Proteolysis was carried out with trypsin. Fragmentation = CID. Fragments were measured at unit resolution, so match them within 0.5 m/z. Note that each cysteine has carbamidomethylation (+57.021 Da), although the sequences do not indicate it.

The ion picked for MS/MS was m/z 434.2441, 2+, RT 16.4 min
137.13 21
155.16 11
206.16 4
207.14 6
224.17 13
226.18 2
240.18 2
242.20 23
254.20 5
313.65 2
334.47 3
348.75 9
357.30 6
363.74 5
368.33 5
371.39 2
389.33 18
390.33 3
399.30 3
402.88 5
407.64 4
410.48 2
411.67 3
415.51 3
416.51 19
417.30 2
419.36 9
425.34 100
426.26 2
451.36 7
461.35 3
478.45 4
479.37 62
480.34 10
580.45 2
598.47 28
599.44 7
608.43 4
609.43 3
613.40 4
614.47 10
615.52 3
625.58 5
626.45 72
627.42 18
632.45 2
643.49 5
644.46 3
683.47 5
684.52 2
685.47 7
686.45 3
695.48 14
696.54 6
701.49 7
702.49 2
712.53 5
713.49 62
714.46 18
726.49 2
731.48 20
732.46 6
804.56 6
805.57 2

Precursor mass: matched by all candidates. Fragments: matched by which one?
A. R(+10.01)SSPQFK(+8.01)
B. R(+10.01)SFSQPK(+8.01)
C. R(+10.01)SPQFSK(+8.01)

The peptide is R(+10.01)SPQFSK(+8.01) (C).

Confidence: 99%
Identified fragments: 155.16 y1; 242.20 y2; 389.33 y3; 614.47 y5; 701.49 y6; 254.20 b2; 479.37 b4; 626.45 b5; 713.49 b6; 137.13 y1-H2O; 224.17 y2-H2O; 371.39 y3-H2O; 683.47 y6-H2O; 461.35 b4-H2O; 608.43 b5-H2O; 695.48 b6-H2O; 226.18 a2; 451.36 a4; 598.47 a5; 685.47 a6; 425.34 prec-H2O++; 390.33 y3 13C; 480.34 b4 13C; 615.52 y5 13C; 627.42 b5 13C; 702.49 y6 13C; 714.46 b6 13C